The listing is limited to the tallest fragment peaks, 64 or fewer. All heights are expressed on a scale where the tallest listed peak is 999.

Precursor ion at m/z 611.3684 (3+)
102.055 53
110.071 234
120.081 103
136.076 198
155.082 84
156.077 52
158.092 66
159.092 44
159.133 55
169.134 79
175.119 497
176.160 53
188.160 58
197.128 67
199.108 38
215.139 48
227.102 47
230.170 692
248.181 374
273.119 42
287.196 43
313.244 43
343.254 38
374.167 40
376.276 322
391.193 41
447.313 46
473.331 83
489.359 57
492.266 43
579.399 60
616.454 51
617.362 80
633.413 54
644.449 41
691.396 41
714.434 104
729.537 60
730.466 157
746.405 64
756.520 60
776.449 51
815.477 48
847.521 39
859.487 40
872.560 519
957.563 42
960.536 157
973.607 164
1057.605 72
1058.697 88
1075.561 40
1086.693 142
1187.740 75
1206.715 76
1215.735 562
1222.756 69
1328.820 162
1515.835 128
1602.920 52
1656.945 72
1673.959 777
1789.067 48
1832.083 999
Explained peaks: 175.119 [y1]; 391.193 [y3]; 617.362 [y5]; 746.405 [y6]; 859.487 [y7]; 960.536 [y8]; 1075.561 [y9]; 644.449 [b2]; 872.560 [b4]; 973.607 [b5]; 1086.693 [b6]; 1215.735 [b7]; 1328.820 [b8]; 158.092 [y1-NH3]; 273.119 [y2-NH3]; 374.167 [y3-NH3]; 616.454 [a2]; 729.537 [a3]; 1058.697 [a6]; 1187.740 [a7]; 1832.083 [precursor]; 102.055 [Imm-E]; 230.170 [tag ion]
Candidate: [TMT6plex]-GK[TMT6plex]IDTIEIITDR (99%)
PTMs: a TMT 6/10/11-plex tag on the N-terminus and a TMT 6/10/11-plex tag on K2; Chemical formula: C75[13C]8H144N18[15N]2O25; Share of listed intensity explained: 53%; Protein: Heterogeneous nuclear ribonucleoproteins A2/B1 (HNRNPA2B1, P22626); Organism: Homo sapiens; Measured neutral mass: 1831.083 Da; Cleavage: one end was not made by the enzyme

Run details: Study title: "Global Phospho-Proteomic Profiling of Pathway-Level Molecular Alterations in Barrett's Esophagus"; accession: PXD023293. The sample originates from Homo sapiens. Pilot study mapping proteome and phosphoproteome changes in Barrett's esophagus lesions versus paired adjacent normal squamous tissue and biopsies from non-Barrett's patients. Two cohorts of ten biopsies each (discovery, deeply fractionated; validation, shallow) were TMT-multiplexed, with phosphopeptide enrichment. Experimental condition: material: esophageal biopsy; multiplexed: Barrett's esophagus, paired adjacent normal and non-Barrett's control biopsies. Digestion protease: trypsin. Data were collected on Q Exactive HF-X. Charge deconvolution was applied to those fragments whose charge was readable.